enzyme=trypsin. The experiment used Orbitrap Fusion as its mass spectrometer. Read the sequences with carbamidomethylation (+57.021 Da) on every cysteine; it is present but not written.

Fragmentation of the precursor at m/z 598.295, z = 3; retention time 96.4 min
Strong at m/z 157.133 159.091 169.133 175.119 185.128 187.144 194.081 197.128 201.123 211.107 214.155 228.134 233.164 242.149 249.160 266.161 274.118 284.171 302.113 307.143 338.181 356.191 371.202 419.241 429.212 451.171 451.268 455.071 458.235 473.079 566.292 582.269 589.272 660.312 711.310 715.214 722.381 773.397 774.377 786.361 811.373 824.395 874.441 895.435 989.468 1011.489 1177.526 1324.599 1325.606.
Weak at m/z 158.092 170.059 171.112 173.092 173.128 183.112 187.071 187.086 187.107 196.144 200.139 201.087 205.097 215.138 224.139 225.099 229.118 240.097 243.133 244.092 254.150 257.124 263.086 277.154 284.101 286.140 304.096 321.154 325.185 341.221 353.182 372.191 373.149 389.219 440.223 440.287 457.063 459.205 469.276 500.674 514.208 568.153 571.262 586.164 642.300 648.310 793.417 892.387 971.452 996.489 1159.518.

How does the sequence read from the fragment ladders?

The precursor at m/z 598.295 with charge 3+ has a neutral mass of 1791.863 Da.

y ladder (C-terminus first), start = water + proton (19.018):
y2 284.171: +265.153 = possibly H + K (order not shown)
y3 371.202: +87.031 = S
y4 458.235: +87.033 = S
y5 589.272: +131.037 = M
y6 660.312: +71.040 = A
y7 773.397: +113.085 = L/I
y8 874.441: +101.044 = T
y9 989.468: +115.027 = D
y11 1177.526: +188.058 = possibly G + M (order not shown)
y12 1324.599: +147.073 = F
From the final y ion to the whole peptide (MH+): 468.27 = a gap, not read here

b-ion series, N-terminus onward, starting at 1.007 (a proton):
b2 228.134: +227.127 = possibly A + R, or L/I + N, or Q + V (order not shown)
b3 356.191: +128.057 = Q
b4 469.276: +113.085 = L/I

These singly charged ions give only part of the sequence: [gap 227.127]QLF[gap 188.058]DTLAMSS[gap 265.153]. Mass does not tell L from I, so L stands for either.

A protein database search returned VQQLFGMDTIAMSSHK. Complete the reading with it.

227.127 = VQ (calculated 227.127)
188.058 = GM (calculated 188.062)
265.153 = HK (calculated 265.154)
The whole peptide comes to 1791.865 Da, against 1791.863 measured.

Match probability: 0.99
Peak assignments: 660.312 y6, 228.134 b2, 589.272 y5, 451.268 b4-H2O, 458.235 y4, 989.468 y9, 1177.526 y11, 356.191 b3, 211.107 b2-NH3, 773.397 y7, 338.181 b3-H2O, 284.171 y2, 1325.606 y12 isotope, 371.202 y3, 874.441 y8, 429.212 y8-NH3^2+, 1324.599 y12, 774.377 y14-H2O^2+, 266.161 y2-H2O, 971.452 y9-H2O, 440.223 y4-H2O, 571.262 y5-H2O, 286.140 y5-H2O^2+, 642.300 y6-H2O, 469.276 b4, 1159.518 y11-H2O, 304.096 GMD internal, 200.139 a2, 389.219 QLF internal